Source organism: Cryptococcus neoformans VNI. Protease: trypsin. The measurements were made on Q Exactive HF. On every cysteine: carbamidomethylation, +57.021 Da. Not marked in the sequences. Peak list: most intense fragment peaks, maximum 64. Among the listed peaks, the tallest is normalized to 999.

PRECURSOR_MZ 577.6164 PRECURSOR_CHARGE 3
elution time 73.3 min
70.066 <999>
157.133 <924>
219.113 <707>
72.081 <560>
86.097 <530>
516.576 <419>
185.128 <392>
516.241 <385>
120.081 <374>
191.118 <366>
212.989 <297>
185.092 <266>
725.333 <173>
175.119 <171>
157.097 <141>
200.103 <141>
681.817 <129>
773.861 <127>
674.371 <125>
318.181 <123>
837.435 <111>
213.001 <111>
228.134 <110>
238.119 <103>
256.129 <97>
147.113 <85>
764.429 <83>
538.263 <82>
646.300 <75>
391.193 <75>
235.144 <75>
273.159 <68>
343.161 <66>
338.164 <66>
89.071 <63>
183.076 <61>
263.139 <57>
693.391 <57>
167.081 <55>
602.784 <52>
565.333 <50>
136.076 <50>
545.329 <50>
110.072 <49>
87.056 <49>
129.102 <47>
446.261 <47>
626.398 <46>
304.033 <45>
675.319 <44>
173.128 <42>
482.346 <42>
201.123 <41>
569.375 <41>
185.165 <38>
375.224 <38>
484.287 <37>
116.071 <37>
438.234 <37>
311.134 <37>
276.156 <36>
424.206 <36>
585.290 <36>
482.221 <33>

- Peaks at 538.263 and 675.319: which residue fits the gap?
  The distance between the peaks is 137.056, which fits the residue mass of histidine (H), 137.059.

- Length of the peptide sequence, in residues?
  16 amino acid residues.

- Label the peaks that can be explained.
  175.119 is y1, 391.193 is y3, 538.263 is y4, 675.319 is y5, 338.164 is y5(2+), 424.206 is y7(2+), 602.784 is y10(2+), 646.300 is y11(2+), 681.817 is y12(2+), 725.333 is y13(2+), 773.861 is y14(2+), 516.241 is y14(3+), 185.128 is b2, 157.133 is a2, 157.097 is int. PS-CO, 167.081 is int. PS-H2O, 173.128 is int. SI-CO, 185.092 is int. PS, 201.123 is int. SI, 238.119 is int. PSA-H2O, 256.129 is int. PSA, 343.161 is int. PSAS, 585.290 is int. PSASIE, 70.066 is imm P, 86.097 is imm L/I, 110.072 is imm H, 120.081 is imm F, 516.576 is y14(3+) M+1

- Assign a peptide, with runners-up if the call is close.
  ALPSASIEDATHFTDR (very high, 99%)